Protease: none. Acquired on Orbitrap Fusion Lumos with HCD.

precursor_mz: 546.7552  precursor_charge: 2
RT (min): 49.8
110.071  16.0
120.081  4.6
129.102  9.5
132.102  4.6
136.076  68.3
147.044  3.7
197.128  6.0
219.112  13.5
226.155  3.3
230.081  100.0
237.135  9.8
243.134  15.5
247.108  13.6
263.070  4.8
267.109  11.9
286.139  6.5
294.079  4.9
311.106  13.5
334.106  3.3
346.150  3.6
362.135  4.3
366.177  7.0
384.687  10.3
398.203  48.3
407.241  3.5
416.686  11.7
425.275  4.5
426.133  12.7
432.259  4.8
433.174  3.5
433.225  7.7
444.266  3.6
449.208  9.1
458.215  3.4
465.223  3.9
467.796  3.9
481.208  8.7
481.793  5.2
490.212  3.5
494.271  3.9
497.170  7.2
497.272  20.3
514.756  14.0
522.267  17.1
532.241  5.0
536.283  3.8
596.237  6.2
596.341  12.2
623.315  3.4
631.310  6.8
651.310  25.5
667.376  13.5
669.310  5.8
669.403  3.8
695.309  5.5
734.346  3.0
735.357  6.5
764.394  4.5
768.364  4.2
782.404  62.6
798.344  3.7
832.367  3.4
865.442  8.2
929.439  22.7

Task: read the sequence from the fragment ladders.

The 2+ precursor at m/z 546.7552 corresponds to a neutral mass of 1091.496 Da.

Here is the y series, read from the C-terminus and starting from water plus a proton (19.018):
y1 132.102: +113.084 = L/I
y3 398.203: +266.101 = a gap, perhaps E + H
y4 497.272: +99.069 = V
y5 596.341: +99.069 = V
y6 667.376: +71.035 = A
y7 782.404: +115.028 = D
y8 929.439: +147.035 = M(+15.99)
MH+ minus the last y ion: 163.06 = Y

b series | from N-terminus | start H+ (1.007):
b2 311.106: +310.099 = a gap, perhaps M(+15.99) + Y
b3 426.133: +115.027 = D
b4 497.170: +71.037 = A
b5 596.237: +99.067 = V
b6 695.309: +99.072 = V
b7 832.367: +137.058 = H
Gap between the last b ion and the whole peptide (MH+, less water): 242.13 = a gap, perhaps E + L/I, or K + N

Between the cleavages of b 832.367 and y 132.102, by the precursor mass: 129.04 = E

The matching peptide is YM[Oxidation]DAVVHEI; 1091.496 Da is its calculated mass. These steps cannot tell L from I.

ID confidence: secure, 99%
Labelled peaks: 132.102 is y1 +I, 398.203 is y3 +HE, 497.272 is y4 +V, 596.341 is y5 +V, 667.376 is y6 +A, 782.404 is y7 +D, 929.439 is y8 +M[Oxidation], 465.223 is y8^2+, 311.106 is b2 +YM[Oxidation], 426.133 is b3 +D, 497.170 is b4 +A, 596.237 is b5 +V, 695.309 is b6 +V, 832.367 is b7 +H, 416.686 is b7^2+, 481.208 is b8^2+ +E, 243.134 is y2-18, 764.394 is y7-18, 865.442 is y8-64, 433.225 is y8-64^2+, 247.108 is b2-64, 362.135 is b3-64, 433.174 is b4-64, 532.241 is b5-64, 631.310 is b6-64, 768.364 is b7-64, 514.756 is p-64^2+, 237.135 is int. VH, 263.070 is int. M[Oxidation]D, 267.109 is int. HE, 286.139 is int. DAV, 334.106 is int. M[Oxidation]DA, 366.177 is int. VHE, 407.241 is int. AVVH, 110.071 is H immonium, 136.076 is Y immonium